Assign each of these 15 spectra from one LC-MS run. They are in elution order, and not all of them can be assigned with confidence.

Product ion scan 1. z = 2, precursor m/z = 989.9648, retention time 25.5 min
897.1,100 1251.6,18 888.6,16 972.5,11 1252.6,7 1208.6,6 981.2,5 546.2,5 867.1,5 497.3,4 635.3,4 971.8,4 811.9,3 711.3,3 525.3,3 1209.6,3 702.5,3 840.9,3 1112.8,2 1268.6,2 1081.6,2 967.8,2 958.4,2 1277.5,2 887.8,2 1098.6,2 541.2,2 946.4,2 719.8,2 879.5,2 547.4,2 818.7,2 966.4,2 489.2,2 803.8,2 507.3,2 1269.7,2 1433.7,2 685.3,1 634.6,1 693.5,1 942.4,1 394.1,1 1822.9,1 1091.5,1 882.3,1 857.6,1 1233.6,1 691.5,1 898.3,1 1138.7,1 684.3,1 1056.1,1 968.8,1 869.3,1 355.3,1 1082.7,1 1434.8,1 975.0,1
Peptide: GEP[+15.9949]GPSGLP[+15.9949]GPP[+15.9949]GERGGP[+15.9949]GSR
Chance of being right: 0.65
Lower-ranked matches: GEP[+15.9949]GPSGLP[+15.9949]GP[+15.9949]PGERGGP[+15.9949]GSR - 0.05
Positional isomers that this scan does not fully resolve.
Fragment ions under the best match: 489.2 (y5) | 546.2 (y6) | 635.3 (y13^2) | 702.5 (y7) | 711.3 (b8) | 811.9 (y17^2) | 888.6 (y19-17^2 or y9) | 897.1 (y19^2) | 1081.6 (y11-17) | 1082.7 (y11-17 M+1) | 1091.5 (b12) | 1251.6 (y13-17) | 1252.6 (y13-17 M+1) | 1268.6 (y13) | 1269.7 (y13 M+1) | 1277.5 (b14)

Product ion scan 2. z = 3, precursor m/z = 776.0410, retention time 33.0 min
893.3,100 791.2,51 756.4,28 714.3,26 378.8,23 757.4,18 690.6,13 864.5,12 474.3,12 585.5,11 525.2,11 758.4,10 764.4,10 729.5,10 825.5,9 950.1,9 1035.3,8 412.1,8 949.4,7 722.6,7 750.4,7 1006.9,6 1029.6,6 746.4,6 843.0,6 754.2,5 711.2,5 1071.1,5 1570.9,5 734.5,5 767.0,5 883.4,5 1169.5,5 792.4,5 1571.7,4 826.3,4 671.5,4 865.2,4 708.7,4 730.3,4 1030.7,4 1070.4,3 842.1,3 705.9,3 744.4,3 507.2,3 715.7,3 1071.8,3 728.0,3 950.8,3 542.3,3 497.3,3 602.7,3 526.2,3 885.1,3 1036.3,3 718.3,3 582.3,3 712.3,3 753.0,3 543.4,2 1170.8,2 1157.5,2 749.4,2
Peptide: GEAGNIGFP[+15.9949]GP[+15.9949]KGPSGDPGKP[+15.9949]GER
Chance of being right: 0.70
Lower-ranked matches: nothing close
Fragment ions: 378.8 (y7^2) | 474.3 (y4) | 525.2 (b6-17) | 526.2 (b6-17 M+1) | 542.3 (b6) | 582.3 (b7-17) | 585.5 (y12^2) | 690.6 (y21^3) | 705.9 (y14^2) | 714.3 (y22^3) | 729.5 (b8-17) | 730.3 (b8-17 M+1) | 734.5 (y15^2) | 746.4 (b8) | 756.4 (y7) | 757.4 (y7 M+1) | 791.2 (y16^2) | 825.5 (b18-18^2) | 864.5 (y17^2) | 893.3 (y18^2) | 1029.6 (b11) | 1030.7 (b11 M+1) | 1035.3 (y21^2) | 1157.5 (b12) | 1169.5 (y12) | 1570.9 (b17) | 1571.7 (b17 M+1)

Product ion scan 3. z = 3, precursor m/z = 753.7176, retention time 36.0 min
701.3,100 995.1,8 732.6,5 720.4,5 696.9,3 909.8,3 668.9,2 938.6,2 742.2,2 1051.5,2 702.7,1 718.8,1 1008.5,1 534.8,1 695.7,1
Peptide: TGP[+15.9949]P[+15.9949]GPSGIAGPP[+15.9949]GPP[+15.9949]GAAGKEGIR
Chance of being right: 0.20
Lower-ranked matches: TGPP[+15.9949]GP[+15.9949]SGIAGPP[+15.9949]GPP[+15.9949]GAAGKEGIR - 0.10
Positional isomers that this scan does not fully resolve.
Fragment ions under the best match: 696.9 (y15^2) | 701.3 (b16^2 or y23^3) | 720.4 (y24^3) | 732.6 (y16^2) | 909.8 (y20^2)

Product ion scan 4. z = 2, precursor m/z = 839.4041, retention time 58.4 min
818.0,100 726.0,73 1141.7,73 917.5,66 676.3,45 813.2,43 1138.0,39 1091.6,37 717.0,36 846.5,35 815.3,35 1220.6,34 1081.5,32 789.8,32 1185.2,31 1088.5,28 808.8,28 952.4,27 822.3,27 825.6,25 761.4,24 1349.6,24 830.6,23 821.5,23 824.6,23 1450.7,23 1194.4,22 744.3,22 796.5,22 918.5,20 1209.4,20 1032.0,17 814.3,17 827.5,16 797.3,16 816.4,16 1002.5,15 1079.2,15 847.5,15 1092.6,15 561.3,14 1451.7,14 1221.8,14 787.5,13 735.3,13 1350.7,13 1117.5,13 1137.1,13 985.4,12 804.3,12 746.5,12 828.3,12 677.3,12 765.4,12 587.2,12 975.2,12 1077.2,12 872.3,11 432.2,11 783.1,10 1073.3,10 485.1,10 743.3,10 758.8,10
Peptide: no reliable match

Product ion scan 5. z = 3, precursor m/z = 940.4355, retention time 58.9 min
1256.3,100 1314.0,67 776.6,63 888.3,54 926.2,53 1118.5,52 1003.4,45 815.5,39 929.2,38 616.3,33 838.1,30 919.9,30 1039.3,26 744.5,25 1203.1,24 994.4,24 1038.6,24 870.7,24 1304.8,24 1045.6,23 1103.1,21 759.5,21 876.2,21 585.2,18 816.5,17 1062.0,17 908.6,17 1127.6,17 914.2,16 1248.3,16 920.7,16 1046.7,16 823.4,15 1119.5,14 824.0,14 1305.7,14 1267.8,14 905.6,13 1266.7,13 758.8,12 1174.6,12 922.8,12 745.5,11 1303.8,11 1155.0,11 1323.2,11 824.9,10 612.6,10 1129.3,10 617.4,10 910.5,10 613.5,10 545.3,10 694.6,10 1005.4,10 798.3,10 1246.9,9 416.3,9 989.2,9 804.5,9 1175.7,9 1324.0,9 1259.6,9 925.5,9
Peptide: [+57.0215]-HDC[+57.0215]DLLREQYEEETEAKAELQR
Chance of being right: 0.30
Lower-ranked matches: H[+57.0215]DC[+57.0215]DLLREQYEEETEAKAELQR - 0.20; HD[+57.0215]C[+57.0215]DLLREQYEEETEAKAELQR - 0.15; HDC[+57.0215]D[+57.0215]LLREQYEEETEAKAELQR - 0.05
Positional isomers that this scan does not fully resolve.
Fragment ions under the best match: 416.3 (y3) | 545.3 (y4) | 585.2 (b4) | 616.3 (y5) | 617.4 (y5 M+1) | 694.6 (b10^2) | 744.5 (y6) | 745.5 (y6 M+1) | 758.8 (b11^2) | 798.3 (y13^2) | 815.5 (y7) | 816.5 (y7 M+1) | 823.4 (b12^2) | 888.3 (b13^2) | 1003.4 (b15^2) | 1038.6 (b16^2) | 1045.6 (y9) | 1046.7 (y9 M+1) | 1062.0 (y17^2) | 1118.5 (y18^2) | 1174.6 (y10) | 1259.6 (b20^2) | 1303.8 (y11) | 1314.0 (b21-18^2) | 1323.2 (b21^2)

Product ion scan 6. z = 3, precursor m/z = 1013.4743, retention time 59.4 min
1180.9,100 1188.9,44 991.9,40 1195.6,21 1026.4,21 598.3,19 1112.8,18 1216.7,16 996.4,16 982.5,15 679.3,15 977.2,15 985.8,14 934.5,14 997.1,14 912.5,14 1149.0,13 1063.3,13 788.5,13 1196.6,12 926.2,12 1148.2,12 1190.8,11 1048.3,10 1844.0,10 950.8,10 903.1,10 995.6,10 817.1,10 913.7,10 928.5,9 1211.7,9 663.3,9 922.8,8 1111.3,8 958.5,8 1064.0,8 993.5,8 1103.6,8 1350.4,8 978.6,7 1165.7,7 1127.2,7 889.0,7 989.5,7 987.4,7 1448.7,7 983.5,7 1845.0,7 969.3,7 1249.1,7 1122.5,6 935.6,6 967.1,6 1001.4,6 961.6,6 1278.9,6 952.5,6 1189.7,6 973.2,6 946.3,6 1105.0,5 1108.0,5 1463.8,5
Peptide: no reliable match

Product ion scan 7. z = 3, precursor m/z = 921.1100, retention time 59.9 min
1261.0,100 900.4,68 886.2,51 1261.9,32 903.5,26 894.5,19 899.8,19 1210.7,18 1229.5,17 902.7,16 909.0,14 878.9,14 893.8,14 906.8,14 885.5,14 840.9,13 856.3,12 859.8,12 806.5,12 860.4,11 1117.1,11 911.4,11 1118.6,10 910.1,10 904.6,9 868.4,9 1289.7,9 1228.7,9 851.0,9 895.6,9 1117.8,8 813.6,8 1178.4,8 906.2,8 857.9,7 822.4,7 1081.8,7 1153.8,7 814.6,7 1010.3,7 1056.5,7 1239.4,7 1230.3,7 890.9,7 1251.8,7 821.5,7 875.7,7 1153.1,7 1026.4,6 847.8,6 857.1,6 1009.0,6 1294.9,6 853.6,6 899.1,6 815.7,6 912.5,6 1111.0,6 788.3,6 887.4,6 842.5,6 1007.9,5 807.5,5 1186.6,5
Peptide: [+57.0215]-AITDAAM[+15.9949]MAEELKKEQDTSAHLER
Chance of being right: 0.25
Lower-ranked matches: AITD[+57.0215]AAM[+15.9949]MAEELKKEQDTSAHLER - 0.05
Positional isomers that this scan does not fully resolve.
Fragment ions under the best match: 840.9 (y22^3) | 842.5 (y14^2) | 860.4 (b8-18) | 906.8 (y15^2) | 911.4 (y8-17) | 912.5 (y8-17 M+1) | 1056.5 (y9) | 1117.1 (y19^2) | 1229.5 (b22^2) | 1261.0 (y22^2)

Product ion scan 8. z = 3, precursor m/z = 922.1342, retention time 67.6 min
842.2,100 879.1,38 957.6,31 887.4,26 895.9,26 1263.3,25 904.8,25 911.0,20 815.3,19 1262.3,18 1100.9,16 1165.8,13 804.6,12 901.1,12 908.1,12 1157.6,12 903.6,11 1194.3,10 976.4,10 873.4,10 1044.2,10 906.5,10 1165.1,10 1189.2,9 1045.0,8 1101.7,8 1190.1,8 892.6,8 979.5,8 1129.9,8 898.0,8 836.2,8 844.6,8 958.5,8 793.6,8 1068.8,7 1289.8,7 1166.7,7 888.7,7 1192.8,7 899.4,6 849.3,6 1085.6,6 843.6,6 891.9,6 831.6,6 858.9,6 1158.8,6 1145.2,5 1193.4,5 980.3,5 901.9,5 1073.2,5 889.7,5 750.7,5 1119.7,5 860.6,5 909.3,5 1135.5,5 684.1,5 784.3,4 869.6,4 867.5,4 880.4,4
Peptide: IQH[+57.0215]ELEEAEERADIAESQVNKLR
Chance of being right: 0.25
Lower-ranked matches: LQH[+57.0215]ELEEAEERADIAESQVNKLR - 0.25; [+57.0215]-IQHELEEAEERADIAESQVNKLR - 0.10; IQHE[+57.0215]LEEAEERADIAESQVNKLR - 0.10
Fragment ions under the best match: 804.6 (b13^2) | 815.3 (y14^2) | 842.2 (y21^3) | 844.6 (y7) | 879.1 (y15^2) | 887.4 (b15-18^2) | 979.5 (y17^2 or a8) | 1044.2 (y18^2) | 1100.9 (y19^2) | 1157.6 (y10) | 1165.1 (y20^2) | 1262.3 (y21^2)

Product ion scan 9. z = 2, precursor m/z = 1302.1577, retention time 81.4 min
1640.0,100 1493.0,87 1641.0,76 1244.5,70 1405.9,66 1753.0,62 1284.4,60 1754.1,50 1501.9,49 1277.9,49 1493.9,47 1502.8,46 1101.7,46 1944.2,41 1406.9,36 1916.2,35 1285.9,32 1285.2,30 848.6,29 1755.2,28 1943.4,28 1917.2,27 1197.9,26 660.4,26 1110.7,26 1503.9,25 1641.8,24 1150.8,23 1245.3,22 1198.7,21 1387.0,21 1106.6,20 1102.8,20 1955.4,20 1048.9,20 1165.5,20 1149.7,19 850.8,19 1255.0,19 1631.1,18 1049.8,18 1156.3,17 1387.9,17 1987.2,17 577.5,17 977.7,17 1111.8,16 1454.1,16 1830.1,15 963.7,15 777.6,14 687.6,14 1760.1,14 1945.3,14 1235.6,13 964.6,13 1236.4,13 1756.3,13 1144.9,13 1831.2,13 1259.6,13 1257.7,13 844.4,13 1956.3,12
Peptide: SSVKTLAYLFSGAQTAEAEASSGGAAK picked at isotope +1
Chance of being right: 0.99
Lower-ranked matches: nothing close
Mods: none
Bonds covered: 16 of 26
Fragment ions: 577.5 (y7) | 687.6 (b7) | 777.6 (y9) | 848.6 (y10) | 850.8 (b8) | 963.7 (b9) | 977.7 (y11) | 1048.9 (y12) | 1110.7 (b10) | 1111.8 (b10 M+1) | 1149.7 (y13) | 1165.5 (y24^2) | 1197.9 (b11) | 1198.7 (b11 M+1) | 1255.0 (b12) | 1277.9 (y14) | 1405.9 (y16) | 1406.9 (y16 M+1) | 1454.1 (b14) | 1493.0 (y17) | 1493.9 (y17 M+1) | 1640.0 (y18) | 1641.0 (y18 M+1) | 1753.0 (y19) | 1754.1 (y19 M+1) | 1916.2 (y20) | 1917.2 (y20 M+1) | 1955.4 (b19) | 1956.3 (b19 M+1) | 1987.2 (y21)

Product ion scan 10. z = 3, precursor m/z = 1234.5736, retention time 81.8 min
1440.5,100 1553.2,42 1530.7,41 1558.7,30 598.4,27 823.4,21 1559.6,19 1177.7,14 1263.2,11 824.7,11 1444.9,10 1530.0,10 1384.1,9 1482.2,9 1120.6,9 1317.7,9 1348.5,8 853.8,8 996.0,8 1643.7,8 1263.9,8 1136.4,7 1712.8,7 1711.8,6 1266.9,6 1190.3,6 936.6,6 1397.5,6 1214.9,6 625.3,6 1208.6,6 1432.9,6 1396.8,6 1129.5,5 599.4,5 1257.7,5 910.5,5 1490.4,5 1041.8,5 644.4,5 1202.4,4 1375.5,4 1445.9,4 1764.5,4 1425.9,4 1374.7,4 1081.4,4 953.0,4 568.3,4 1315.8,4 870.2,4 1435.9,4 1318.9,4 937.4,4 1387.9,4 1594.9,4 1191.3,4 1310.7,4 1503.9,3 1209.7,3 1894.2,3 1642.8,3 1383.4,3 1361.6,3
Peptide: TGDSGPAGPP[+15.9949]GPP[+15.9949]GPP[+15.9949]GPP[+15.9949]GPPSGGYDFSFLPQPPQEK
Chance of being right: 0.60
Lower-ranked matches: nothing close
Fragment ions: 568.3 (b7-18) | 598.4 (y5) | 599.4 (y5 M+1) | 625.3 (b8-18) | 823.4 (y7) | 910.5 (b11) | 936.6 (y8) | 937.4 (y8 M+1) | 996.0 (y18^2) | 1081.4 (y20^2) | 1120.6 (b13) | 1177.7 (b14) | 1214.9 (y23^2) | 1263.2 (y24^2) | 1266.9 (b28^2) | 1317.7 (y11) | 1318.9 (y11 M+1) | 1348.5 (y26^2) | 1374.7 (b30-18^2) | 1384.1 (b30^2) | 1396.8 (y27^2) | 1432.9 (y12) | 1440.5 (b31^2) | 1444.9 (b17) | 1445.9 (b17 M+1) | 1482.2 (y29^2) | 1530.7 (y30^2) | 1558.7 (y31^2) | 1642.8 (y33^2) | 1711.8 (b20) | 1712.8 (b20 M+1)

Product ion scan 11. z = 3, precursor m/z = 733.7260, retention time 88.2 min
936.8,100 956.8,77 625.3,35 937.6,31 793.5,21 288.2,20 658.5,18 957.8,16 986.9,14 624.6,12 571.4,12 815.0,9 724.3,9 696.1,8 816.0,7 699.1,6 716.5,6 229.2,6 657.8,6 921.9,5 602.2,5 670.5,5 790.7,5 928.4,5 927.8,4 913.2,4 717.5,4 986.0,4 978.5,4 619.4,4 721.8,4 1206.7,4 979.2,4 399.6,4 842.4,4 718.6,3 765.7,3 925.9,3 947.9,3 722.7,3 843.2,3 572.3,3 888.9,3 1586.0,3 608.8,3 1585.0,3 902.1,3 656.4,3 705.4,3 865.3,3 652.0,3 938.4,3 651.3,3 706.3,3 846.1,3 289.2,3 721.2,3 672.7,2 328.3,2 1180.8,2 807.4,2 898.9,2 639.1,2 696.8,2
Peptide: DIVPGDIVEVAVGDKVPADIR + a sodium ion in place of a proton (+21.982 Da) (site open)
Chance of being right: 0.25
Lower-ranked matches: DIVPGDIVEVAVGDKVPADLR with a sodium ion in place of a proton (+21.982 Da); the site is not settled - 0.15
Mass alone cannot separate the I and L versions.
Fragment ions under the best match: 229.2 (b2) | 288.2 (y2) | 328.3 (b3) | 571.4 (y5) | 572.3 (y5 M+1) | 619.4 (b6) | 624.6 (y18^3) | 670.5 (y6) | 765.7 (b15^2) | 815.0 (b16^2) | 898.9 (b18^2) | 936.8 (y18^2) | 956.8 (b19^2) | 986.0 (y19^2)

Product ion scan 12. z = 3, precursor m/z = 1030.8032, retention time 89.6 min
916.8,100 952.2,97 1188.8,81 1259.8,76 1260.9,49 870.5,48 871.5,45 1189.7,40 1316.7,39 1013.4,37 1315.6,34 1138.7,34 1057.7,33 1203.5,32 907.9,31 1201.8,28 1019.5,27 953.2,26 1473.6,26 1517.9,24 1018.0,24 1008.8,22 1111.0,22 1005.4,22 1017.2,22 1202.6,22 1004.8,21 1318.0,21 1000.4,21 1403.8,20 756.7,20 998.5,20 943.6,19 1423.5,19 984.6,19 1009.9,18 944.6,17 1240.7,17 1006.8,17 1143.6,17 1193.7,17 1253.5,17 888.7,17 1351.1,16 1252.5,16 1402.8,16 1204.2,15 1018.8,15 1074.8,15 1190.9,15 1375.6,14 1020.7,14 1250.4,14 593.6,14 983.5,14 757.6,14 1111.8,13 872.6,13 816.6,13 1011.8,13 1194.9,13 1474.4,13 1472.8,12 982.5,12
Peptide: LTEDEVEKLMAGQEDSN[+0.9840]GC[+57.0215]INYEAFVK
Chance of being right: 0.95
Lower-ranked matches: nothing close
Mods: deamidation on N17 and carbamidomethylation on C19
Precursor mass error: +1.0 ppm
Bonds covered: 15 of 26
Fragment ions: 593.6 (y5) | 756.7 (y6) | 816.6 (b7) | 870.5 (y7) | 888.7 (b16^2) | 916.8 (y16^2 or y24^3) | 952.2 (y17^2) | 983.5 (y8) | 1057.7 (b9) | 1111.0 (b20^2) | 1143.6 (y9) | 1188.8 (b10) | 1189.7 (b10 M+1) | 1240.7 (b22-18^2) | 1252.5 (y22^2) | 1259.8 (b11) | 1260.9 (b11 M+1) | 1315.6 (y11) | 1316.7 (b12 or y23^2) | 1402.8 (y12) | 1423.5 (b25^2) | 1472.8 (b26^2) | 1517.9 (y13)

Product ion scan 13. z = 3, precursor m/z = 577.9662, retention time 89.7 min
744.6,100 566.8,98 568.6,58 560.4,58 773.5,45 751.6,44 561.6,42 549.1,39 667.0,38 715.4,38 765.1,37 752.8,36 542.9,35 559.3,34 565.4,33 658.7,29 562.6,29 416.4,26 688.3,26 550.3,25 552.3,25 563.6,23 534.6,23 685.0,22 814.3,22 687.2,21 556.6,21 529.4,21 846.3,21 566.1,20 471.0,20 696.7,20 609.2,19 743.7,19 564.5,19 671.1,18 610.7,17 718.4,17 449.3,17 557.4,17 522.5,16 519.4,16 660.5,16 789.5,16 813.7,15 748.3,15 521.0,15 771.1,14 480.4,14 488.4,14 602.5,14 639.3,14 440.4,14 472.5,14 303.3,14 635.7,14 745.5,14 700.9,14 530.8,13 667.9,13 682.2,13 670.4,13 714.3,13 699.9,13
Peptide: unassigned

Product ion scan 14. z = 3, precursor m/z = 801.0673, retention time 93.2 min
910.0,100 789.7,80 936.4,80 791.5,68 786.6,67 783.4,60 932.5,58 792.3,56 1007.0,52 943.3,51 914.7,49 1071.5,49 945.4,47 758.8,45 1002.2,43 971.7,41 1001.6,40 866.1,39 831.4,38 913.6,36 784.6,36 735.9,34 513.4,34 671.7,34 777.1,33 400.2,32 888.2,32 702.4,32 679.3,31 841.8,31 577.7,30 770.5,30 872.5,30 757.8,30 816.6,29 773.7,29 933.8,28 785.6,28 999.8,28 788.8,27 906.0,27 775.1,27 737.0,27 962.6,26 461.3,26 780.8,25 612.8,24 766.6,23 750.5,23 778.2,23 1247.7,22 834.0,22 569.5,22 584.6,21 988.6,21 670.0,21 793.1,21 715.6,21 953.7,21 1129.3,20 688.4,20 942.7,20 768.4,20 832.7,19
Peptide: [+57.0215]-ENKNLQQEISDLTEQIAEGGK
Chance of being right: 0.15
Lower-ranked matches: ENK[+57.0215]NLQQEISDLTEQIAEGGK - 0.10; E[+57.0215]NKNLQQEISDLTEQIAEGGK - 0.05
Positional isomers that this scan does not fully resolve.
Fragment ions under the best match: 461.3 (y5) | 670.0 (b11-18^2) | 702.4 (y7) | 735.9 (b12^2) | 831.4 (y8) | 914.7 (b15^2) | 932.5 (y9) | 1007.0 (b17^2) | 1071.5 (b18^2) | 1247.7 (y12)

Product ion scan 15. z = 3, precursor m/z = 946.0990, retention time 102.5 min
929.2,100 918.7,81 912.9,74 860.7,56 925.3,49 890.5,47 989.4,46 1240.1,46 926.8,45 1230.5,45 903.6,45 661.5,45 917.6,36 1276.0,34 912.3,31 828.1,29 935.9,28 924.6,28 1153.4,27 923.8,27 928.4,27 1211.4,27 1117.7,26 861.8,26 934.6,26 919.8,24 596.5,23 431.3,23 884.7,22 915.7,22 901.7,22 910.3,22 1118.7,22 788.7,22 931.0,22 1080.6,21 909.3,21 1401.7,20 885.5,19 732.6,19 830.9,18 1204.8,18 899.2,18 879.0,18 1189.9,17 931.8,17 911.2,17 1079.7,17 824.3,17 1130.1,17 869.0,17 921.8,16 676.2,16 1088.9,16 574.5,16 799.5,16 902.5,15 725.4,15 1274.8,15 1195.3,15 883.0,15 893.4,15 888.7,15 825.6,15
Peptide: no reliable match

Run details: Taxonomy: Mus musculus. enzyme=trypsin. Instrument of acquisition: LTQ Orbitrap Elite. Expect fragment mass errors of up to 0.5 m/z.